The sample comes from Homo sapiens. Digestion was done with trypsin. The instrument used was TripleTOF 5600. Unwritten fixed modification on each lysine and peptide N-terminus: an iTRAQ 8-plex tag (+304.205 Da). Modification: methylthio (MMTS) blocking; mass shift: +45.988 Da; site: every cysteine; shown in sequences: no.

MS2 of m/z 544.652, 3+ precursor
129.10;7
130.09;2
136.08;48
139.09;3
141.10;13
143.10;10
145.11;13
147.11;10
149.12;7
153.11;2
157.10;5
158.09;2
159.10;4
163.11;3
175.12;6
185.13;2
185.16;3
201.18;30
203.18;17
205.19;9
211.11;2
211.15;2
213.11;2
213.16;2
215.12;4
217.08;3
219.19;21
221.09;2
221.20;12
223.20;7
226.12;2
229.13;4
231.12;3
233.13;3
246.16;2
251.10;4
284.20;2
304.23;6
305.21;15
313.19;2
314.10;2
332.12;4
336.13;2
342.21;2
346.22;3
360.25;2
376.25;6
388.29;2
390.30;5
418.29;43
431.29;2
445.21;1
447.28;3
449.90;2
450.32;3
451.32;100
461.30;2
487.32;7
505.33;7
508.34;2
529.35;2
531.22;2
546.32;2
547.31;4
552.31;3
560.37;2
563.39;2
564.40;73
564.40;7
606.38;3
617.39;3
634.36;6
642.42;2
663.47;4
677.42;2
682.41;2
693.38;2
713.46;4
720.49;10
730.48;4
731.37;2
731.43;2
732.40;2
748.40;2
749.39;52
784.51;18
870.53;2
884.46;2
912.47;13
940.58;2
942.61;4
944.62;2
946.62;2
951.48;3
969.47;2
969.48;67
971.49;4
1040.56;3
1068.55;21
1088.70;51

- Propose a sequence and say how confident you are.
  LSEDYGVLK
Probability: 99%

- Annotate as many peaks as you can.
  136.08 immonium Y; 217.08 int(SE); 221.09 int(YG); 305.21 intact tag; 390.30 a1; 418.29 b1; 451.32 y1; 487.32 b2-18; 505.33 b2; 564.40 y2; 634.36 b3; 663.47 y3; 720.49 y4; 749.39 b4; 884.46 a5; 912.47 b5; 951.48 b6-18; 969.48 b6; 1068.55 b7

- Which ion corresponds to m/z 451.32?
  m/z 451.32: y1, the last residue (K), charge 1+.

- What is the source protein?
  Peroxiredoxin-2 (PRDX2, P32119), residues 111 to 119.